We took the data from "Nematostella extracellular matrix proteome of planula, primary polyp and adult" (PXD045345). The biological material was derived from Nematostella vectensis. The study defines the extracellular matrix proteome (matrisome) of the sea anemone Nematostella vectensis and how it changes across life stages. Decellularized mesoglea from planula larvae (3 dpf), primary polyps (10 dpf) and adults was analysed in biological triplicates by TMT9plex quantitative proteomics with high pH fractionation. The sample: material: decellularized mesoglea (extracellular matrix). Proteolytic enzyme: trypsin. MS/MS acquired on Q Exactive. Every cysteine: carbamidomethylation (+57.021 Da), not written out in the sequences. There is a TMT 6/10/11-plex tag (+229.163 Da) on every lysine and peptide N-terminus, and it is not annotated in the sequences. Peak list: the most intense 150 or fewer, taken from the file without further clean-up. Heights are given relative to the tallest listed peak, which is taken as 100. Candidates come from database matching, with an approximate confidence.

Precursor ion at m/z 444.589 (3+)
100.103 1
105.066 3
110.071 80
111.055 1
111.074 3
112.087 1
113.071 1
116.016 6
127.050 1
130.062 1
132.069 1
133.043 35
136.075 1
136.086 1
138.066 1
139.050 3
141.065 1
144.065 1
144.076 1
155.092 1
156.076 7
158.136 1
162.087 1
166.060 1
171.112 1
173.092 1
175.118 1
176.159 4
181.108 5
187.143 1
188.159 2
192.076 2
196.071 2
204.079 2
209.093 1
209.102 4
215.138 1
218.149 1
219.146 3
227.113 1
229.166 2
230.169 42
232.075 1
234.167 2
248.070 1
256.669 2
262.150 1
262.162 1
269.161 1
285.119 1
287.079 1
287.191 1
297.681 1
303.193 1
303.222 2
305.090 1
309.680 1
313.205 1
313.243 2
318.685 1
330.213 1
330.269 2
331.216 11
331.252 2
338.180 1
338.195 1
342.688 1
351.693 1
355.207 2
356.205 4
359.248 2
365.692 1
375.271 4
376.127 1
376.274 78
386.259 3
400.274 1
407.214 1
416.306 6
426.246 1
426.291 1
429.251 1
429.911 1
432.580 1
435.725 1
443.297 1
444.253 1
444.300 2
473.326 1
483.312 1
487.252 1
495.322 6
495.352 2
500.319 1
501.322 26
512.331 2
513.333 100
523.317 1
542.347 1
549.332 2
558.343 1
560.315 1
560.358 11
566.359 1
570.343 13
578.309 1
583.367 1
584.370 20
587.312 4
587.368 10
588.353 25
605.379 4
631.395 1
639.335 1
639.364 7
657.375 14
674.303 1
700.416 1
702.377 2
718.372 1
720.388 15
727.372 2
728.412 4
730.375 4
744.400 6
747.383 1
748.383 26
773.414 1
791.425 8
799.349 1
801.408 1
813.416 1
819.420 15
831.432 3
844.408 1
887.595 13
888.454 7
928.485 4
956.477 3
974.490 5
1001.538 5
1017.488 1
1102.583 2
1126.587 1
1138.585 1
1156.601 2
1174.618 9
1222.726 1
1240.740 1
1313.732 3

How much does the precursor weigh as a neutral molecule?
Using (m/z − 1.00728) × 3, the mass is 1330.745 Da.

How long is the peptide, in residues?
A total of 8 residues.

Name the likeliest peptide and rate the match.
  TLGSCAHK (prob. 99%)

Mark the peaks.
376.274 = y1, 513.333 = y2, 584.370 = y3, 744.400 = y4, 831.432 = y5, 888.454 = y6, 1001.538 = y7, 331.216 = b1, 501.322 = b3, 588.353 = b4, 748.383 = b5, 819.420 = b6, 956.477 = b7, 359.248 = y1-NH3, 495.322 = y2-H2O, 566.359 = y3-H2O, 727.372 = y4-NH3, 813.416 = y5-H2O, 407.214 = y5-H2O²⁺, 435.725 = y6-H2O²⁺, 426.291 = b2-H2O, 483.312 = b3-H2O, 570.343 = b4-H2O, 730.375 = b5-H2O, 801.408 = b6-H2O, 303.222 = a1, 416.306 = a2, 473.326 = a3, 560.358 = a4, 720.388 = a5, 791.425 = a6, 928.485 = a7, 171.112 = internal LG, 181.108 = internal AH-CO, 204.079 = internal CA-CO, 209.102 = internal AH, 232.075 = internal CA, 248.070 = internal SC, 287.079 = internal GSC-H2O, 305.090 = internal GSC, 376.127 = internal GSCA, 110.071 = imm. H, 133.043 = imm. C(cam), 230.169 = intact tag, 111.074 = imm. H 13C